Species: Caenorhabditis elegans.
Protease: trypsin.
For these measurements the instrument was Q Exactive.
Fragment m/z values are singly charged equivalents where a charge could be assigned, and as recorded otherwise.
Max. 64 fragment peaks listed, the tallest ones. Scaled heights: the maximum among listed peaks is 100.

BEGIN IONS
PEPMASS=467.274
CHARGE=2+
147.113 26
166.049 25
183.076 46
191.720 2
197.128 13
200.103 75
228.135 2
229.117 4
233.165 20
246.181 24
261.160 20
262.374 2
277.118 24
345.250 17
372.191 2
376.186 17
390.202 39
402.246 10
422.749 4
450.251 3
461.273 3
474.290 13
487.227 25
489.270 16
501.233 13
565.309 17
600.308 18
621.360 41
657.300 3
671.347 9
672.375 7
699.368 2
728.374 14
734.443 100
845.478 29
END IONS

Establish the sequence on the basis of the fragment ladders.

Neutral mass 932.533 Da (precursor m/z 467.274, 2+).

y series, reading in from the C-terminus, initial value water plus a proton (19.018):
y1 147.113: +128.095 = K
y2 246.181: +99.068 = V
y3 345.250: +99.069 = V
y4 474.290: +129.040 = E
y5 621.360: +147.070 = F
y6 734.443: +113.083 = L/I
Between the last y ion and the whole peptide (MH+): 199.10 = a gap, perhaps A + Q

The steps fix (199.10 Da)LFEVVK, where a mass stands for residues that they leave open. Read L as L or I.

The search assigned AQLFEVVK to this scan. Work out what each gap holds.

199.10: AQ, 199.096 by calculation
Calculated mass 932.533 Da; observed 932.533 Da.

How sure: 99%
Assigned peaks:
734.443 → y6
200.103 → b2
183.076 → b2-NH3
621.360 → y5
390.202 → internal LFE
845.478 → y7-NH3
147.113 → y1
246.181 → y2
277.118 → internal FE
233.165 → internal LF-CO
261.160 → internal LF
376.186 → internal FEV
345.250 → y3
489.270 → internal LFEV
474.290 → y4
229.117 → internal EV
422.749 → y7-H2O 2+
372.191 → internal LFE-H2O